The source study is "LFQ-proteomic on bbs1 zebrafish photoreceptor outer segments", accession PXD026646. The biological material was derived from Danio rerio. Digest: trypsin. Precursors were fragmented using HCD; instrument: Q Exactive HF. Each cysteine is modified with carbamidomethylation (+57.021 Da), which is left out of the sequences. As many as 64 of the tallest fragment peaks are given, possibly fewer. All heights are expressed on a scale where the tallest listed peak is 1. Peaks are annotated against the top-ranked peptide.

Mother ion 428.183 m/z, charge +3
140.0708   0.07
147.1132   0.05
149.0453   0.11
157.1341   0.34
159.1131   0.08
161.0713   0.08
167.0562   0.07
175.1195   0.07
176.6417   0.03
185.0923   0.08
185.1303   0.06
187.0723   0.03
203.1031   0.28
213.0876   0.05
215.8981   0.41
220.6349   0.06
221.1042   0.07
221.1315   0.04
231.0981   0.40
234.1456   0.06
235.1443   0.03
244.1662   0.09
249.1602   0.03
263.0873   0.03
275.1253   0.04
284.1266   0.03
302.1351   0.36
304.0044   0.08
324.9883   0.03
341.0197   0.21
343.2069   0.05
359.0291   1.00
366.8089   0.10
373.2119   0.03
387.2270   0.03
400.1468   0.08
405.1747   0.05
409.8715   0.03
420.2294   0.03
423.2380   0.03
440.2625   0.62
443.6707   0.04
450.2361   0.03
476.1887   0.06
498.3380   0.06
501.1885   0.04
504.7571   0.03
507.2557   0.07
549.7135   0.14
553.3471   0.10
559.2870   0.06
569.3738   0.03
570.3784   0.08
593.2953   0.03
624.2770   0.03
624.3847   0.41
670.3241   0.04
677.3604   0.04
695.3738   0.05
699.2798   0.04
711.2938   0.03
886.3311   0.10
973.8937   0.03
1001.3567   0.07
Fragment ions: y2 +DE at 263.0873 | y3 +H at 400.1468 | y7 at 886.3311 | y7²⁺ at 443.6707 | y8 +D at 1001.3567 | y8²⁺ at 501.1885 | y9²⁺ +P at 549.7135 | y9³⁺ at 366.8089 | b2 +AL at 185.1303 | a2 at 157.1341
Suggested sequence: ALPDGYEHHDE, probability 65%